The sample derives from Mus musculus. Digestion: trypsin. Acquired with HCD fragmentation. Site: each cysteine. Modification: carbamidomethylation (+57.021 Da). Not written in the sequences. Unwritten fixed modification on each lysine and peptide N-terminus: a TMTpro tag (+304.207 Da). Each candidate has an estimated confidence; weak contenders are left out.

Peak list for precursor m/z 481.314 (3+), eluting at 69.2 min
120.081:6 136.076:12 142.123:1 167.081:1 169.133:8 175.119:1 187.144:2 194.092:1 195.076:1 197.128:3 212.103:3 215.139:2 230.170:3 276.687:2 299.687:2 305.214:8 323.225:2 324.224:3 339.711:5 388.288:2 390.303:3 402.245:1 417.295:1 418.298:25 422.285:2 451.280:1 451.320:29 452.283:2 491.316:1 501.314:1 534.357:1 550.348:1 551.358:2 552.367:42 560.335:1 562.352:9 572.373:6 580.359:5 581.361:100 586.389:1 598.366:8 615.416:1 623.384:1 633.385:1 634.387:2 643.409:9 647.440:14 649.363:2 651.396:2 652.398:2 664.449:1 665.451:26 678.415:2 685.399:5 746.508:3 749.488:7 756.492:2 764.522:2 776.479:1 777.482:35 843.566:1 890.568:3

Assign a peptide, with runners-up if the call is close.
LYPVLTK [99%]

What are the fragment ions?
ion	m/z
imm. Y	136.08
internal-PV-28	169.13
internal-LT-28	187.14
internal-PV	197.13
internal-LT	215.14
y2^2	276.69
cleaved tag	305.21
y3-18^2	324.22
a1	390.30
b1	418.30
y5-18^2	422.29
y1	451.32
y2-18	534.36
y2	552.37
b2	581.36
y3-18	647.44
y3	665.45
b3	678.42
y4-18	746.51
a4	749.49
y4	764.52
b4	777.48
y5-18	843.57
b5	890.57

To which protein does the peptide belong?
Peroxisomal membrane protein 2 (Pxmp2, P42925), residues 31 to 37.

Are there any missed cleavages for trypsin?
There are none.

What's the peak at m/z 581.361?
m/z: 581.361 | Ion: b2 | Description: the first 2 residues (LY), charge 1+

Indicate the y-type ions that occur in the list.
y1, y2, y3 and y4.